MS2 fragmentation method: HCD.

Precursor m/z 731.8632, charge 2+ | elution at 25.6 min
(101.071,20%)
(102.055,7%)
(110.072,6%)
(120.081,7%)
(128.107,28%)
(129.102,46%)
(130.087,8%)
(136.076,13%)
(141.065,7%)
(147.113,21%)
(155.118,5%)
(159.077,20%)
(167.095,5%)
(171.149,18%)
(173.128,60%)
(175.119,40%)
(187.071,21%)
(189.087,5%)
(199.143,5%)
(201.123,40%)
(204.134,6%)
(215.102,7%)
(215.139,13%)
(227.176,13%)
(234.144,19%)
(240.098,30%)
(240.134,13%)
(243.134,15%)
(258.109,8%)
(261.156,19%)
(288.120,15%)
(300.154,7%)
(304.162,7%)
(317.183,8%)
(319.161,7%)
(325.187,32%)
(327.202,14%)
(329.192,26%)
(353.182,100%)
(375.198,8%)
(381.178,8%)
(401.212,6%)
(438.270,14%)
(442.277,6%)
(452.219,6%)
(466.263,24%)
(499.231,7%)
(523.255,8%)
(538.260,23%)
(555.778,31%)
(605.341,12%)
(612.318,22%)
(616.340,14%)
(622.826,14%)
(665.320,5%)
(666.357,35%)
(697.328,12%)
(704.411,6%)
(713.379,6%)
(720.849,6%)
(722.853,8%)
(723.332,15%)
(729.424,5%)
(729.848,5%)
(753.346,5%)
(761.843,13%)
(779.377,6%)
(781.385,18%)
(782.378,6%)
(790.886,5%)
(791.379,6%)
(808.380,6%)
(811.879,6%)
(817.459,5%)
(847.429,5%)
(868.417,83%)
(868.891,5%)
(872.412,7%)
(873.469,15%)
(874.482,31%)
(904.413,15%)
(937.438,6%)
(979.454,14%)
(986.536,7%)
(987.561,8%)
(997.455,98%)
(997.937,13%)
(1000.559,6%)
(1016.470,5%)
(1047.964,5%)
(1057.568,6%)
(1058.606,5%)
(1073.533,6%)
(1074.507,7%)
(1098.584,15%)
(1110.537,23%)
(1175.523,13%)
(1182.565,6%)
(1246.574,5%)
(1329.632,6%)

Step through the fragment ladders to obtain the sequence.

The precursor at m/z 731.8632 with charge 2+ has a neutral mass of 1461.712 Da.

y ions, from the C-terminus, starting at water plus a proton (19.018):
y1 175.119: +156.101 = R
y2 304.162: +129.043 = E
y3 375.198: +71.036 = A
y4 538.260: +163.062 = Y
y5 666.357: +128.097 = K
y6 781.385: +115.028 = D
y7 868.417: +87.032 = S
y8 997.455: +129.038 = E
y9 1110.537: +113.082 = L/I
Remaining mass between the last y ion and MH+: 352.18 = a gap, left open

b ladder as read from the N-terminus, with a proton (1.007) as the base:
b? 240.098: +239.091 = a gap, left open
b? 353.182: +113.084 = L/I
b? 466.263: +113.081 = L/I

These singly charged ions give only part of the sequence: [239.091]LLESDKYAER. Each L may be isoleucine.

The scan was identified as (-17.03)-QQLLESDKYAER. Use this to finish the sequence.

(-17.03)-QQ weighs 239.091, for the gap of 239.091.
The peptide's calculated mass is 1461.710 Da.

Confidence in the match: 0.99
Annotated peaks:
- 101.071: imm Q
- 102.055: imm E
- 136.076: imm Y
- 175.119: y1
- 215.139: int. LE-CO
- 227.176: int. LL
- 240.098: b2
- 243.134: int. LE
- 304.162: y2
- 325.187: a3
- 353.182: b3
- 375.198: y3
- 438.270: a4
- 466.263: b4
- 499.231: y8 2+
- 538.260: y4
- 555.778: y9 2+
- 612.318: y10 2+
- 665.320: b6-NH3
- 666.357: y5
- 722.853: p-H2O 2+
- 781.385: y6
- 868.417: y7
- 979.454: y8-H2O
- 997.455: y8
- 1110.537: y9